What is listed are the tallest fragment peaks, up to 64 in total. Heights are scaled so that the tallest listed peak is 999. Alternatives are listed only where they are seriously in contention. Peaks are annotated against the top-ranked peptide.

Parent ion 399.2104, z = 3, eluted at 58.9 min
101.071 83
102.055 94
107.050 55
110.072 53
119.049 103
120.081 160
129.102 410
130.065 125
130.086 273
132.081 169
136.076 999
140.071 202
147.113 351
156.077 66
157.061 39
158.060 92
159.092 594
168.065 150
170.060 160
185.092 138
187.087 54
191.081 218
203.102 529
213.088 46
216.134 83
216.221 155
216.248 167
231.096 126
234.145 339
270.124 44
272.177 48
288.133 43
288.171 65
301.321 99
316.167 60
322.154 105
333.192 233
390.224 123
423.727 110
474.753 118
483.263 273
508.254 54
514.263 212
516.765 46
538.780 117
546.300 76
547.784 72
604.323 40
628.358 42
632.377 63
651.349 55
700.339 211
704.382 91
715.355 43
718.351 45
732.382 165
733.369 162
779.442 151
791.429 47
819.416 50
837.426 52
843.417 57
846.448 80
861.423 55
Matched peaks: y1 (147.113); y2 (234.145); y5 (632.377); y6 (779.442); y6^2 (390.224); y7^2 (483.263); y8^2 (547.784); b2 (231.096); y1-H2O (129.102); y1-NH3 (130.086); y2-H2O (216.134); y7-NH3^2 (474.753); y8-H2O^2 (538.780); b2-H2O (213.088); a2 (203.102); int. FRLE (546.300); imm. E (102.055); imm. F (120.081); imm. W (159.092)
Candidate: TEWFRLESK
ID confidence: 0.99
Elemental formula: C55H82N14O16
Calculated monoisotopic mass: 1194.6033 Da
Intensity explained: 43%
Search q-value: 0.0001
From protein: Rab11 family-interacting protein 2 (Rab11fip2, G3XA57)
Organism: Mus musculus
Order not fixed by the main ion series: R5-E7

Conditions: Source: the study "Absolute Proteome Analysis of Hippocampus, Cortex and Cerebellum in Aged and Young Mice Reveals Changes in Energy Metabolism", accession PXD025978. The biological material was derived from Mus musculus. The digestion used trypsin. Spectra were recorded on Q Exactive HF using HCD fragmentation.